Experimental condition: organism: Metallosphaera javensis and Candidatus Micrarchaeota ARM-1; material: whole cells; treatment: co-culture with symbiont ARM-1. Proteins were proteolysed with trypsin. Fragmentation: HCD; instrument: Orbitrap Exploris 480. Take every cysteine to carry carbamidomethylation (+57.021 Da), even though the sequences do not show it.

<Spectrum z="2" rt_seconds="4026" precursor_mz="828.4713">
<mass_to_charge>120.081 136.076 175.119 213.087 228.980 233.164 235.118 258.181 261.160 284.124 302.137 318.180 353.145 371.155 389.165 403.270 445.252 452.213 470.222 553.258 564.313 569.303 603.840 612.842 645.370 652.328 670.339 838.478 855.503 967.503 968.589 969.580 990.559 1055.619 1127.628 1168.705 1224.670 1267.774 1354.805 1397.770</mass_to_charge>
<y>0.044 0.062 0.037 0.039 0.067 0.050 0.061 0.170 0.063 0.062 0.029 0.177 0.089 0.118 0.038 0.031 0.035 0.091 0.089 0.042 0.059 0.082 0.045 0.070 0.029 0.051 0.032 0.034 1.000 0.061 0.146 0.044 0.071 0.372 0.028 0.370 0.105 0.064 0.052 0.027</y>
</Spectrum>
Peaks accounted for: 175.12: y1+ | 213.09: b2-H2O+ | 284.12: b3-H2O+ | 302.14: b3+ | 371.16: b4-H2O+ | 389.17: b4+ | 445.25: y5+ | 470.22: b5-H2O+ | 645.37: y7+ | 670.34: b7-H2O+ | 838.48: y9-NH3+ | 855.50: y9+ | 968.59: y10+ | 1055.62: y11+ | 1168.71: y12+ | 1267.77: y13+ | 1354.81: y14+
Peptide: ETASVLSIPLTVGGGVR
Confidence in the match: 0.99
Modifications: none | Calculated mass: 1654.9254 Da | Bonds covered: 9 of 16 | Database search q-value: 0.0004 | Measured neutral mass: 1654.928 Da